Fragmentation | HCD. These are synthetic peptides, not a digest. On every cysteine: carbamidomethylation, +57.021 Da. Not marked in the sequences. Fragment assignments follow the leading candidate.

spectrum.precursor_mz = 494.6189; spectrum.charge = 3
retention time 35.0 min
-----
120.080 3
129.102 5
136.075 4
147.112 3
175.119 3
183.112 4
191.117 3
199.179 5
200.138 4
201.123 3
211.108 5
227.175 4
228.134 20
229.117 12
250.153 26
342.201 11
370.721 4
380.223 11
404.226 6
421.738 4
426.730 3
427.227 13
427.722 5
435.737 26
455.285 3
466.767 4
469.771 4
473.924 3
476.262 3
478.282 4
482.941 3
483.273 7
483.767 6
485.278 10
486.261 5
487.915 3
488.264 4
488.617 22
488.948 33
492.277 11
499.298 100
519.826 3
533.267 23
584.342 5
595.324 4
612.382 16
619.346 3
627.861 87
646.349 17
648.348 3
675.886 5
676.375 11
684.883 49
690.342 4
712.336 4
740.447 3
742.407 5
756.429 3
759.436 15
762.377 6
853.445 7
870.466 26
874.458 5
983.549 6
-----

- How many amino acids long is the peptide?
  It contains 13 residues.

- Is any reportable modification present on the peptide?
  No.

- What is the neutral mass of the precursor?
  1480.835 Da, from (m/z − 1.00728) × 3.

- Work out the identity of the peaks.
  y1 +R: 175.119
y4 +PNL: 499.298
y4^2: 250.153
y5 +I: 612.382
y6 +Q: 740.447
y6^2: 370.721
y9^2 +KGI: 519.826
y10^2 +E: 584.342
y11^2 +S: 627.861
y12^2 +N: 684.883
b2 +LN: 228.134
b7: 742.407
b8 +Q: 870.466
b8^2: 435.737
b9 +I: 983.549
b9^2: 492.277
y11-NH3^2: 619.346
y12-NH3^2: 676.375
b2-NH3: 211.108
b8-NH3: 853.445
b8-H2O^2: 426.730
b8-NH3^2: 427.227
b9-H2O^2: 483.273
b9-NH3^2: 483.767
a2: 200.138
precursor-H2O^3: 488.617
precursor-NH3^3: 488.948

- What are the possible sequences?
  LNSEKGIQIPNLR
Reliability: 99%